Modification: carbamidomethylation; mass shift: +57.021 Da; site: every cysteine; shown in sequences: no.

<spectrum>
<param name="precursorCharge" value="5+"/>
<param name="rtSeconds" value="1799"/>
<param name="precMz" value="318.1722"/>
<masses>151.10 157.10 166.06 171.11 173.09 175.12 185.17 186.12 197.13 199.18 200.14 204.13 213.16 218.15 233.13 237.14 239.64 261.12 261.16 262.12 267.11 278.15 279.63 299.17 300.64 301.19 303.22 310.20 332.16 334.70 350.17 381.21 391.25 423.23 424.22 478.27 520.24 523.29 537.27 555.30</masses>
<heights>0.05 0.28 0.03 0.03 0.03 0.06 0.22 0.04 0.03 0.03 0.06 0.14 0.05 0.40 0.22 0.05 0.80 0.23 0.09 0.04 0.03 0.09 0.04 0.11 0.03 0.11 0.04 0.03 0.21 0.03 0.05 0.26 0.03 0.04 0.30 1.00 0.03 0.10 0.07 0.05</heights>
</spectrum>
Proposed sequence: AVHELDNHEIKPGK
Confidence: 0.60
Measured neutral mass: 1585.825 Da
Peak labels:
  204.13 y2
  301.19 y3
  151.10 y3^2
  171.11 b2
  186.12 y2-H2O

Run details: Source species: Bombyx mori. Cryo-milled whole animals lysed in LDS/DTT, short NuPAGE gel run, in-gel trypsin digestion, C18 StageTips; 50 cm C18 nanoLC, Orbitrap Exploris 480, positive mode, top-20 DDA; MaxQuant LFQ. The peptides come from proteins digested with trypsin. MS2 spectra: HCD, acquired on Orbitrap Exploris 480.